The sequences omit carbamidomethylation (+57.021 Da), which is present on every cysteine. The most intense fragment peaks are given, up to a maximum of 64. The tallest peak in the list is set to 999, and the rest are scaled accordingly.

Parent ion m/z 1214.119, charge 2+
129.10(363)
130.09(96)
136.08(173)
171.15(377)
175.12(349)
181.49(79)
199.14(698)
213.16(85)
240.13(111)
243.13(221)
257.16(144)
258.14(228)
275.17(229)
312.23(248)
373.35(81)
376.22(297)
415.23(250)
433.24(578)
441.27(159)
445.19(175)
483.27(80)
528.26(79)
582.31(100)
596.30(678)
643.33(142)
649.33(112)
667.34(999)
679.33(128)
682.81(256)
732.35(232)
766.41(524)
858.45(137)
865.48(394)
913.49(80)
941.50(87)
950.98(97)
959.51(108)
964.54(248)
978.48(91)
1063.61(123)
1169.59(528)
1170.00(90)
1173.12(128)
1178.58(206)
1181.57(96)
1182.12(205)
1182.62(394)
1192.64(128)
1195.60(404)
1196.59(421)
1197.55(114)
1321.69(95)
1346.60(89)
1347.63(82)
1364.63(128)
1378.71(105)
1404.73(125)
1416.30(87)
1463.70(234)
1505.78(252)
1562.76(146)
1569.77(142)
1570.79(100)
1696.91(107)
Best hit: VVLESDSKTM[Oxidation]EEVVVVAYGTQK
Confidence: very strong, 99%
Molecular formula: C105H175N25O38S; Theoretical neutral mass: 2426.2251 Da; Matched intensity: 72%; Backbone bonds with an ion: 16 of 21; Measured neutral mass: 2426.223 Da; Residues whose order the peaks leave open: S5-D6, S7-K8, Q21-K22
What each peak is:
m/z 667.34: y6+
m/z 199.14: b2+
m/z 596.30: y5+
m/z 433.24: y4+
m/z 766.41: y7+
m/z 865.48: y8+
m/z 1182.62: precursor-CH4SO++ iso1
m/z 171.15: a2+
m/z 129.10: y1-H2O+
m/z 376.22: y3+
m/z 682.81: b12++
m/z 1505.78: y14-CH4SO+
m/z 415.23: y4-H2O+
m/z 312.23: b3+
m/z 964.54: y9+
m/z 1463.70: b13+
m/z 732.35: b13++
m/z 275.17: y2+
m/z 258.14: y2-NH3+
m/z 243.13: int LE
m/z 1182.12: precursor-CH4SO++
m/z 445.19: int LESD
m/z 136.08: Imm-Y
m/z 441.27: b4+
m/z 1562.76: b14+
m/z 257.16: y2-H2O+
m/z 643.33: b6+
m/z 1569.77: y14+
m/z 858.45: b8+
m/z 1364.63: b12+
m/z 1404.73: y13-CH4SO+
m/z 1063.61: y10+
m/z 649.33: y6-H2O+
m/z 959.51: b9+
m/z 130.09: y1-NH3+
m/z 1321.69: y12+
m/z 941.50: b9-H2O+
m/z 213.16: int VL

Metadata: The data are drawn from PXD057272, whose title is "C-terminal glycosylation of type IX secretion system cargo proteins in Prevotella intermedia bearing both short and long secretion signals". Origin (species): Prevotella intermedia ATCC 25611 = DSM 20706. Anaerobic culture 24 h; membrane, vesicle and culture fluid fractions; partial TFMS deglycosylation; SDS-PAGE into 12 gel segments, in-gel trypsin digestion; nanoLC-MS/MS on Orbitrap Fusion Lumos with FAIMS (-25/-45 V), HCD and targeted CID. Conditions of this sample: strain: ATCC 25611; medium: brain-heart infusion and tryptic soy broth with hemin, vitamin K and cysteine; time: 24 h growth. enzyme=trypsin. The mass spectrometer used for acquisition was Orbitrap Fusion Lumos.